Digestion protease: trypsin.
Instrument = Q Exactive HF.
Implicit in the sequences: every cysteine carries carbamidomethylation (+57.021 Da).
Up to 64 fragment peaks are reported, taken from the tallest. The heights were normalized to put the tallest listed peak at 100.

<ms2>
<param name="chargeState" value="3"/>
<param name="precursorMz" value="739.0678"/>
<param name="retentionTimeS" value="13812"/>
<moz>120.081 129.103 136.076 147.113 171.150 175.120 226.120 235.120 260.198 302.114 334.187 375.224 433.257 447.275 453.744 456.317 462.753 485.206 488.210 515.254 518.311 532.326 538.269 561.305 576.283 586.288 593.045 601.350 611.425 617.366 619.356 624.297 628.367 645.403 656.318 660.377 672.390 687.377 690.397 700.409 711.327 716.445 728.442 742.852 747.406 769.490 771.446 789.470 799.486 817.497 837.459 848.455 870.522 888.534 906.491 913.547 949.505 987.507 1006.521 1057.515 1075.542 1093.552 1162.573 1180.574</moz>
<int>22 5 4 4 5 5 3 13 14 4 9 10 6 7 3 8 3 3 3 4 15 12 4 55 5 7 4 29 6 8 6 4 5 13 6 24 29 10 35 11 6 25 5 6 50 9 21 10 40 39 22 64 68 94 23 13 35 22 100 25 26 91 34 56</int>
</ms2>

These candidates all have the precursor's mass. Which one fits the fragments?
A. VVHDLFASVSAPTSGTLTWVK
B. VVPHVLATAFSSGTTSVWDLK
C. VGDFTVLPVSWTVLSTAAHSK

Candidate B. The matched b and y ions number 2 for A, 18 for B and 1 for C.

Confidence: secure, 99%
Peak assignments: 1006.521 y9, 888.534 b9, 1093.552 y10, 870.522 b9-18, 848.455 y7, 1180.574 y11, 561.305 y4, 747.406 y6, 799.486 b8-18, 817.497 b8, 949.505 y8, 1162.573 y11-18, 1075.542 y10-18, 716.445 b7, 660.377 y5, 120.081 imm(F), 518.311 b10(2+), 260.198 y2, 235.120 int PH, 645.403 b6, 532.326 b5, 375.224 y3, 334.187 int VPH, 447.275 int PHVL, 619.356 int PHVLAT, 433.257 b4, 171.150 a2, 129.103 y1-18, 538.269 y10-18(2+), 302.114 int WD, 147.113 y1